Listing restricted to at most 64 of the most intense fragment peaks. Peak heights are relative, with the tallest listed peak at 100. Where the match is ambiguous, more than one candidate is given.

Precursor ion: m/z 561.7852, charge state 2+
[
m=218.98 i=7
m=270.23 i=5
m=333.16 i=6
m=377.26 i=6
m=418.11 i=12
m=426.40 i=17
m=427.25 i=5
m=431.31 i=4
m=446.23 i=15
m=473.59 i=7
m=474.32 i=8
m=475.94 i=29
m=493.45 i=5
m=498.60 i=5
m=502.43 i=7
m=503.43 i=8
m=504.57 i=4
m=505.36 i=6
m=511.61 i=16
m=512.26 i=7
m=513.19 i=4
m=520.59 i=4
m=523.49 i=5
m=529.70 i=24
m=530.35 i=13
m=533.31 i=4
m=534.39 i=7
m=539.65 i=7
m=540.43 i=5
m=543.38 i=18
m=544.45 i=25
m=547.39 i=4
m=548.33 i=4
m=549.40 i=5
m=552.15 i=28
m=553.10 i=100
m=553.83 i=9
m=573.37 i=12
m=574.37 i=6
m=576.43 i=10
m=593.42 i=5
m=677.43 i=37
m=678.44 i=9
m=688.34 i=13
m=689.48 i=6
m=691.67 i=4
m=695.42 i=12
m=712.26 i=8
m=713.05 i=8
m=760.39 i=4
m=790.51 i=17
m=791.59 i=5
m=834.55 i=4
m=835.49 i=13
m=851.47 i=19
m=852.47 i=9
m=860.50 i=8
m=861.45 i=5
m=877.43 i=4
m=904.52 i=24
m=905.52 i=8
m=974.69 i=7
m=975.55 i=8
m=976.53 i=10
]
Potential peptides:
#1 M[Oxidation]ANITAQMVK (99%)
Elemental formula: C46H83N13O15S2; Monoisotopic mass: 1121.5573 Da; Explained intensity: 41%; Bonds covered: 9 of 9; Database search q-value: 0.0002; From protein: Elongation factor Ts (tsf, Q185S9); Residues: 1-10; Order taken from the database: none
Fragment ions: 333.16 [b3], 377.26 [y3], 446.23 [b4], 505.36 [y4], 530.35 [b5-NH3], 547.39 [b5], 553.10 [parent-H2O^2], 576.43 [y5], 677.43 [y6], 678.44 [y6 isotope], 790.51 [y7], 791.59 [y7 isotope], 860.50 [b8-NH3], 861.45 [b8-NH3 isotope], 877.43 [b8], 904.52 [y8], 905.52 [y8 isotope], 975.55 [y9], 976.53 [b9]

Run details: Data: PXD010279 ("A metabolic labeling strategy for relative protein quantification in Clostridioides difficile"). The sample was sourced from Clostridioides difficile 630. Cytosolic protein from sonicated cells, 14N sample mixed 1:1 with 15N heavy standard, SDS-PAGE with 10 gel slices, in-gel trypsin digestion, iRT peptides; nanoLC C18 80 min gradient, LTQ Orbitrap Velos Pro, top-20 DDA. Sample details: strain: 630Δerm; material: cells; extract: cytosolic protein fraction; medium: brain heart infusion (BHI) complex medium; time: late exponential phase; internal standard: 15N-labelled cells grown on 15N-CDCM. The sample was digested using trypsin. Spectra from LTQ Orbitrap Velos, fragmentation method CID. Expect fragment mass errors of up to 0.5 m/z.